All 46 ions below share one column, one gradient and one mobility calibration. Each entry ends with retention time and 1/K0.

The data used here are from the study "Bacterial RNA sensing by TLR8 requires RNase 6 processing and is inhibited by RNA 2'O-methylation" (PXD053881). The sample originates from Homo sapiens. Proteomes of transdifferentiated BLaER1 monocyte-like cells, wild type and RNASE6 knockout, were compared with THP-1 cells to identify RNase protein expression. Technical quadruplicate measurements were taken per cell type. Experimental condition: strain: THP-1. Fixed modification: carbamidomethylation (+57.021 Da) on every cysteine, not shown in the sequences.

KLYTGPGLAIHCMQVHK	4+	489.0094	36.6	0.760
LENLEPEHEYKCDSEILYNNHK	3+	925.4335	42.1	1.082
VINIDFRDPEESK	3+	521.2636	49.5	0.770
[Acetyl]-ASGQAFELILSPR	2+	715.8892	77.4	1.040
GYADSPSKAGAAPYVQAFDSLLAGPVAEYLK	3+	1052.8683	93.0	1.074
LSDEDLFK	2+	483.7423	43.8	0.812
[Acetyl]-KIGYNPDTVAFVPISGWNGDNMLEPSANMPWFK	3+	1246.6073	90.4	1.124
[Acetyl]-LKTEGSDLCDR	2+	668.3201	17.3	0.954
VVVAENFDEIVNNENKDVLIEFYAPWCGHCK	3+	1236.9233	87.1	1.175
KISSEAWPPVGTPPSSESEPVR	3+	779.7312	49.1	0.870
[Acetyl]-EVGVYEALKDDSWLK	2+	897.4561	81.7	1.164
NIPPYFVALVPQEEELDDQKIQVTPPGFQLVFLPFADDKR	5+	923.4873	94.3	1.148
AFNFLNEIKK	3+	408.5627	58.3	0.709
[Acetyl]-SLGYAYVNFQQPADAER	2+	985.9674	71.8	1.153
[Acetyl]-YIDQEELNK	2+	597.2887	45.2	0.902
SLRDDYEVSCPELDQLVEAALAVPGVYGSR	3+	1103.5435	93.4	1.072
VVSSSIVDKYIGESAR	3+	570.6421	52.7	0.832
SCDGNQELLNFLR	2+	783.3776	76.6	1.013
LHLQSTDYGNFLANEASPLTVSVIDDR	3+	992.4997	83.5	1.012
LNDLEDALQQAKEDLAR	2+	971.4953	79.2	1.230
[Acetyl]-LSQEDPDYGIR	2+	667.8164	42.0	0.951
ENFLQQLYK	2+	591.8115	68.0	0.906
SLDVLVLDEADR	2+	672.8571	70.7	0.963
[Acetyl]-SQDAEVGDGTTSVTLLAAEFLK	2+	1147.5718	94.1	1.245
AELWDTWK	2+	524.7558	63.4	0.834
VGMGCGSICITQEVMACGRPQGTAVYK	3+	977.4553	67.2	1.035
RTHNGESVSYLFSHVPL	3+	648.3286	67.9	0.849
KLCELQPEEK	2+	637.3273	12.1	0.929
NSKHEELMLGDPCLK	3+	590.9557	33.0	0.830
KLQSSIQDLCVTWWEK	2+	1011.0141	74.2	1.183
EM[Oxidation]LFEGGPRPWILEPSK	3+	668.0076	73.0	0.871
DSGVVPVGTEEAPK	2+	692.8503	32.3	0.949
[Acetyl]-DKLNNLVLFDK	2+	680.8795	67.9	0.973
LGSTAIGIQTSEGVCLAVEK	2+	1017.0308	68.5	1.163
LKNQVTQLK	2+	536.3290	8.4	0.909
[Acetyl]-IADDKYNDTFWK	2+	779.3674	60.0	1.020
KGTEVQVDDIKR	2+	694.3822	10.3	0.953
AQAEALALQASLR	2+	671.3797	51.7	0.994
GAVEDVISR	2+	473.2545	26.8	0.792
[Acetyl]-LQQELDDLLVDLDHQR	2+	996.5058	90.7	1.220
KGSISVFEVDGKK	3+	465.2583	21.8	0.757
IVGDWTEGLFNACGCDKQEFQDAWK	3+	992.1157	82.7	1.002
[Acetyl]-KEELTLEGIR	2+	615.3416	47.7	0.916
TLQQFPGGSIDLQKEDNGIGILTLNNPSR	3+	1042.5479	80.4	1.067
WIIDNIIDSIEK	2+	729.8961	91.6	0.991
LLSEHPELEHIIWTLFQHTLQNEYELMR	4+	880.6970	95.1	0.975